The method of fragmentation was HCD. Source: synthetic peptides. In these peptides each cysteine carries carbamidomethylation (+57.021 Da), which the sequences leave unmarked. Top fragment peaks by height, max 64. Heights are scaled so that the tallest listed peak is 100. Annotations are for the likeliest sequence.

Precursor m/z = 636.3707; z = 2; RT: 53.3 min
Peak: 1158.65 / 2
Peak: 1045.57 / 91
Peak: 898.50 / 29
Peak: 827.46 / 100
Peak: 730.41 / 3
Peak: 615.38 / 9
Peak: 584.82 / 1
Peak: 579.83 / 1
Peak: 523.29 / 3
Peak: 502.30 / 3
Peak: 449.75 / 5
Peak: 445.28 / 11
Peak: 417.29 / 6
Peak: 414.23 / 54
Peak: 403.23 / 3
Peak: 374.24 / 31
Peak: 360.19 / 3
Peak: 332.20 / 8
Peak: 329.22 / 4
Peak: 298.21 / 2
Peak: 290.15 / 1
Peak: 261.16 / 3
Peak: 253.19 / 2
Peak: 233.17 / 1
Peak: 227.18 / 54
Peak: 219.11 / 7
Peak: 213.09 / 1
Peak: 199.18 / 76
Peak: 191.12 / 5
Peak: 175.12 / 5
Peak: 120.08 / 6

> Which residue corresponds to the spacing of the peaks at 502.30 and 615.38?
Between the peaks lies a gap of 113.08, matching leucine or isoleucine (L/I), for which the residue mass is 113.08.

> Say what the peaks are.
  175.12 y1 +R
  290.15 y2 +D
  403.23 y3 +L
  502.30 y4 +V
  615.38 y5 +L
  730.41 y6 +D
  827.46 y7 +P
  414.23 y7²⁺
  898.50 y8 +A
  449.75 y8²⁺
  1045.57 y9 +F
  523.29 y9²⁺
  1158.65 y10 +I
  579.83 y10²⁺
  227.18 b2 +LI
  374.24 b3 +F
  445.28 b4 +A
  199.18 a2
  417.29 a4
  191.12 internal-FA-CO
  213.09 internal-PD
  219.11 internal-FA
  233.17 internal-IF-CO
  261.16 internal-IF
  332.20 internal-IFA
  120.08 imm F

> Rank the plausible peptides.
1. LIFAPDLVLDR	99%

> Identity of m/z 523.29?
The peak at m/z 523.29 is assigned to y9²⁺, which represents the last 9 residues (FAPDLVLDR), charge 2+.

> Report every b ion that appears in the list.
b2, b3 and b4.

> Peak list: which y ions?
y1, y2, y3, y4, y5, y6, y7, y8, y9 and y10.